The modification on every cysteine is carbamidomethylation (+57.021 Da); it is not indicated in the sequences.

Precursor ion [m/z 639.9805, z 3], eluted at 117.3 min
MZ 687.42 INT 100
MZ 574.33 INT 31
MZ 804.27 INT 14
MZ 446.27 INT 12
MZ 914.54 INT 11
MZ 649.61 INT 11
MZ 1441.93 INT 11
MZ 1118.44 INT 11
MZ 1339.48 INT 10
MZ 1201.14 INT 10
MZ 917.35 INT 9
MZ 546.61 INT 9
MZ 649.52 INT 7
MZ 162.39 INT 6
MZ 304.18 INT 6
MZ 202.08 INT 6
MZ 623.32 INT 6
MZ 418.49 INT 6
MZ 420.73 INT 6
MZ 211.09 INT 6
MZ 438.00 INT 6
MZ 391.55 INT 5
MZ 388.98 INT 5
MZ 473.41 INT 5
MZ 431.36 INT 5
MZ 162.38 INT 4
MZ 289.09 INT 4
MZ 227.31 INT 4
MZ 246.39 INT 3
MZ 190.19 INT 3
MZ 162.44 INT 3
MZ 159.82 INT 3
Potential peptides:
1. RFS(+79.97)M(+15.99)EGLSNILQTGIR (confidence 0.98)
Modified residues: phosphorylation on S3 and oxidation on M4
Molecular formula: C78H133N24O28PS
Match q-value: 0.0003
Observed mass: 1916.920 Da
Stretches of unproven order: R1-F2, S3-G6, T13-R16
Peaks accounted for:
* 202.08 = int. SN
* 304.18 = b2
* 446.27 = y4
* 574.33 = y5
* 687.42 = y6
* 804.27 = b6
* 914.54 = y8
* 917.35 = b7
* 1118.44 = b9

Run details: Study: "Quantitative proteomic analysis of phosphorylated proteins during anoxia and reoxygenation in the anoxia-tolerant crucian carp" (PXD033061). The biological material was derived from Carassius carassius. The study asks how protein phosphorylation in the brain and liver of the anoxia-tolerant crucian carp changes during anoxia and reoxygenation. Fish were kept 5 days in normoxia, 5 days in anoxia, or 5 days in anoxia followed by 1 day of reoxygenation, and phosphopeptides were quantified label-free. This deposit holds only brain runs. Sample details: material: brain; extract: phosphopeptides (TiO2 enrichment). Protease: trypsin. The peptides were measured on Q Exactive.